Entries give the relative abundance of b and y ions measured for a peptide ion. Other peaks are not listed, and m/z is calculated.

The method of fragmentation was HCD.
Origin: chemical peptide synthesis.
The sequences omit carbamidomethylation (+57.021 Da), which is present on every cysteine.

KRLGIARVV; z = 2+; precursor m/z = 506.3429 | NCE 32
Mz 727.482; rel_int 100; assignment y7
Mz 639.430; rel_int 15; assignment b6
Mz 614.398; rel_int 32; assignment y6
Mz 568.393; rel_int 8; assignment b5
Mz 447.803; rel_int 7; assignment b8++
Mz 444.293; rel_int 8; assignment y4
Mz 442.295; rel_int 26; assignment y8++
Mz 398.269; rel_int 70; assignment b7++
Mz 285.203; rel_int 25; assignment b2
Mz 217.155; rel_int 14; assignment y2
Mz 118.086; rel_int 19; assignment y1

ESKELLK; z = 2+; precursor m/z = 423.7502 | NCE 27
Mz 717.451; rel_int 11; assignment y6
Mz 700.388; rel_int 12; assignment b6
Mz 630.419; rel_int 18; assignment y5
Mz 587.304; rel_int 11; assignment b5
Mz 502.324; rel_int 28; assignment y4
Mz 474.219; rel_int 5; assignment b4
Mz 373.281; rel_int 19; assignment y3
Mz 359.229; rel_int 40; assignment y6++
Mz 345.177; rel_int 2; assignment b3
Mz 315.713; rel_int 10; assignment y5++
Mz 260.197; rel_int 30; assignment y2
Mz 217.082; rel_int 5; assignment b2
Mz 147.113; rel_int 100; assignment y1

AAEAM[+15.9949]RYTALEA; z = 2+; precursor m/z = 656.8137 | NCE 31
Mz 1170.546; rel_int 7; assignment y10
Mz 1094.530; rel_int 73; assignment b10
Mz 1041.503; rel_int 7; assignment y9
Mz 981.446; rel_int 100; assignment b9
Mz 970.466; rel_int 7; assignment y8
Mz 910.409; rel_int 29; assignment b8
Mz 823.431; rel_int 12; assignment y7
Mz 809.361; rel_int 8; assignment b7
Mz 646.298; rel_int 12; assignment b6
Mz 491.227; rel_int 27; assignment b9++
Mz 455.708; rel_int 27; assignment b8++
Mz 332.182; rel_int 12; assignment y3
Mz 272.124; rel_int 14; assignment b3
Mz 219.098; rel_int 22; assignment y2
Mz 143.081; rel_int 36; assignment b2

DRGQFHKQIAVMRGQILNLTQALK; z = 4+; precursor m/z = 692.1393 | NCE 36
Mz 1154.129; rel_int 4; assignment b20++
Mz 1103.605; rel_int 6; assignment b19++
Mz 1047.063; rel_int 16; assignment b18++
Mz 1013.104; rel_int 2; assignment y18++
Mz 990.041; rel_int 8; assignment b17++
Mz 949.056; rel_int 28; assignment y17++
Mz 933.499; rel_int 8; assignment b16++
Mz 900.551; rel_int 4; assignment y8
Mz 885.027; rel_int 26; assignment y16++
Mz 876.957; rel_int 6; assignment b15++
Mz 869.438; rel_int 8; assignment b7
Mz 836.120; rel_int 4; assignment b22+++
Mz 828.485; rel_int 28; assignment y15++
Mz 812.441; rel_int 6; assignment b21+++
Mz 792.966; rel_int 8; assignment y14++
Mz 787.467; rel_int 8; assignment y7
Mz 769.755; rel_int 8; assignment b20+++
Mz 743.432; rel_int 4; assignment y13++
Mz 741.343; rel_int 42; assignment b6
Mz 736.072; rel_int 14; assignment b19+++
Mz 721.425; rel_int 6; assignment y19+++
Mz 698.378; rel_int 66; assignment b18+++
Mz 675.738; rel_int 10; assignment y18+++
Mz 673.424; rel_int 2; assignment y6
Mz 660.363; rel_int 28; assignment b17+++
Mz 640.847; rel_int 6; assignment b11++
Mz 622.669; rel_int 20; assignment b16+++
Mz 604.284; rel_int 28; assignment b5
Mz 591.312; rel_int 10; assignment b10++
Mz 584.974; rel_int 10; assignment b15+++
Mz 560.340; rel_int 10; assignment y5
Mz 555.794; rel_int 20; assignment b9++
Mz 542.288; rel_int 6; assignment b14+++
Mz 499.252; rel_int 70; assignment b8++
Mz 459.293; rel_int 8; assignment y4
Mz 457.215; rel_int 8; assignment b4
Mz 435.222; rel_int 100; assignment b7++
Mz 371.175; rel_int 14; assignment b6++
Mz 331.234; rel_int 20; assignment y3
Mz 272.135; rel_int 4; assignment b2
Mz 260.197; rel_int 34; assignment y2
Mz 147.113; rel_int 72; assignment y1

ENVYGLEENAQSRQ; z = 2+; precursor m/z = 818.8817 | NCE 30
Mz 1393.671; rel_int 7; assignment y12
Mz 1294.602; rel_int 67; assignment y11
Mz 1131.539; rel_int 99; assignment y10
Mz 1074.517; rel_int 23; assignment y9
Mz 961.433; rel_int 66; assignment y8
Mz 832.391; rel_int 40; assignment y7
Mz 805.373; rel_int 2; assignment b7
Mz 703.348; rel_int 29; assignment y6
Mz 697.339; rel_int 1; assignment y12++
Mz 676.330; rel_int 6; assignment b6
Mz 647.805; rel_int 7; assignment y11++
Mz 589.305; rel_int 17; assignment y5
Mz 563.246; rel_int 5; assignment b5
Mz 537.762; rel_int 1; assignment y9++
Mz 518.268; rel_int 16; assignment y4
Mz 506.225; rel_int 3; assignment b4
Mz 390.210; rel_int 26; assignment y3
Mz 343.161; rel_int 56; assignment b3
Mz 303.178; rel_int 8; assignment y2
Mz 244.093; rel_int 100; assignment b2
Mz 147.076; rel_int 4; assignment y1

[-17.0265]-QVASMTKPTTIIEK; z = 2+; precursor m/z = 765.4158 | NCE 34
Mz 1161.655; rel_int 9; assignment y10
Mz 1141.592; rel_int 11; assignment b11
Mz 1030.614; rel_int 40; assignment y9
Mz 1028.508; rel_int 21; assignment b10
Mz 929.567; rel_int 21; assignment y8
Mz 801.472; rel_int 100; assignment y7
Mz 729.360; rel_int 8; assignment b7
Mz 704.419; rel_int 8; assignment y6
Mz 624.847; rel_int 15; assignment y11++
Mz 601.265; rel_int 38; assignment b6
Mz 500.217; rel_int 9; assignment b5
Mz 389.239; rel_int 38; assignment y3
Mz 369.177; rel_int 57; assignment b4
Mz 282.145; rel_int 33; assignment b3
Mz 276.155; rel_int 43; assignment y2
Mz 211.108; rel_int 23; assignment b2
Mz 147.113; rel_int 71; assignment y1

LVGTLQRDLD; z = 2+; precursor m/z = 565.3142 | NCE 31
Mz 1016.537; rel_int 8; assignment y9
Mz 917.469; rel_int 100; assignment y8
Mz 883.500; rel_int 5; assignment b8
Mz 860.447; rel_int 8; assignment y7
Mz 759.400; rel_int 12; assignment y6
Mz 646.315; rel_int 10; assignment y5
Mz 518.257; rel_int 5; assignment y4
Mz 508.772; rel_int 3; assignment y9++
Mz 371.229; rel_int 2; assignment b4
Mz 270.181; rel_int 3; assignment b3
Mz 213.160; rel_int 16; assignment b2

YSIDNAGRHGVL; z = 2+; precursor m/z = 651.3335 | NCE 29
Mz 1138.596; rel_int 15; assignment y11
Mz 1051.564; rel_int 34; assignment y10
Mz 1014.475; rel_int 9; assignment b9
Mz 938.480; rel_int 100; assignment y9
Mz 877.416; rel_int 17; assignment b8
Mz 823.453; rel_int 61; assignment y8
Mz 709.410; rel_int 41; assignment y7
Mz 638.373; rel_int 61; assignment y6
Mz 585.786; rel_int 77; assignment b11++
Mz 569.802; rel_int 56; assignment y11++
Mz 536.252; rel_int 99; assignment b10++
Mz 526.286; rel_int 60; assignment y10++
Mz 507.741; rel_int 16; assignment b9++
Mz 479.214; rel_int 22; assignment b4
Mz 469.744; rel_int 24; assignment y9++
Mz 425.251; rel_int 13; assignment y4
Mz 412.230; rel_int 12; assignment y8++
Mz 364.187; rel_int 7; assignment b3
Mz 251.103; rel_int 55; assignment b2
Mz 132.102; rel_int 20; assignment y1

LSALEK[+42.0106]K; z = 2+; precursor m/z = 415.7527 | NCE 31
Mz 717.414; rel_int 100; assignment y6
Mz 630.382; rel_int 73; assignment y5
Mz 559.345; rel_int 39; assignment y4
Mz 446.261; rel_int 32; assignment y3
Mz 317.218; rel_int 77; assignment y2
Mz 280.176; rel_int 3; assignment y4++
Mz 272.160; rel_int 8; assignment b3
Mz 201.123; rel_int 24; assignment b2
Mz 147.113; rel_int 6; assignment y1